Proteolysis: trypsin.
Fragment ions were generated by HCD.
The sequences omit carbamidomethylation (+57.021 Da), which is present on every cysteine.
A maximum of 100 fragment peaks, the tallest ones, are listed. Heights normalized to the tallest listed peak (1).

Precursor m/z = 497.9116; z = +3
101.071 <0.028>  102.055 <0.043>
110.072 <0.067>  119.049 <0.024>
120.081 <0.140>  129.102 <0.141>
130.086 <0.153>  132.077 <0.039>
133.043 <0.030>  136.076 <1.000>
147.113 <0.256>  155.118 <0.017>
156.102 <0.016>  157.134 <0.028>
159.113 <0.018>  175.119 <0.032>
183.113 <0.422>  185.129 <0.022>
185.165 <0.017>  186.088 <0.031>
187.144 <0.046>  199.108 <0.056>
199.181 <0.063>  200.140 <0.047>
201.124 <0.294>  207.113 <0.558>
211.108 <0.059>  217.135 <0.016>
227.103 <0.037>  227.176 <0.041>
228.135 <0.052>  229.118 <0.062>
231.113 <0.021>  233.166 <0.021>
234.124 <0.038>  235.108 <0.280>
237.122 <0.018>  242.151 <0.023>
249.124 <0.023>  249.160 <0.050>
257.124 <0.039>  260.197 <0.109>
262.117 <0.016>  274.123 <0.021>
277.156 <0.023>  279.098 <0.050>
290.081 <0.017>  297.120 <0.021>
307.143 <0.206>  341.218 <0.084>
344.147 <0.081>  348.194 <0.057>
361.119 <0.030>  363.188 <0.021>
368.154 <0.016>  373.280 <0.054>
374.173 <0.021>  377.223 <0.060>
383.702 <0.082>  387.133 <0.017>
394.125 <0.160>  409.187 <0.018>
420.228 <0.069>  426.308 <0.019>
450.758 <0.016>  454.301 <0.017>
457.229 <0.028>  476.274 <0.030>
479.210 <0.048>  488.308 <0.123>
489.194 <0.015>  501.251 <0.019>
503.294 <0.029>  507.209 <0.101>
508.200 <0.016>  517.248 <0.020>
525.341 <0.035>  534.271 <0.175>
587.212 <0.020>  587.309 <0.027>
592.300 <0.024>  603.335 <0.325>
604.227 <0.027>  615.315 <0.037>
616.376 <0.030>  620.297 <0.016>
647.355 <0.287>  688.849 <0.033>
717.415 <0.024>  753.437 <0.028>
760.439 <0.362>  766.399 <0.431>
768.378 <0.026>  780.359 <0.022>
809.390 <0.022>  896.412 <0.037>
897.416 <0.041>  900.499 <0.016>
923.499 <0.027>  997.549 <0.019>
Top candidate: NCGYPFHLQISR
Chance of being right: 0.65
Also possible: anything else (confidence 0.35)
Fragment annotation: Imm-Q at 101.071, Imm-H at 110.072, Imm-F at 120.081, Imm-C(cam) at 133.043, Imm-Y at 136.076, y1 at 175.119, y6 2+ at 377.223, y7 2+ at 450.758, y4 at 503.294, y5 at 616.376, y6 at 753.437, y7 at 900.499, y8 at 997.549
Probably mixed in: AYLLNICK, charge 2, m/z 497.77; its peaks: y1 at 147.113, b2 at 235.108, y2 at 307.143, b3 at 348.194, y3 at 420.228, y4 at 534.271, y5 at 647.355, y6 at 760.439, y7 at 923.499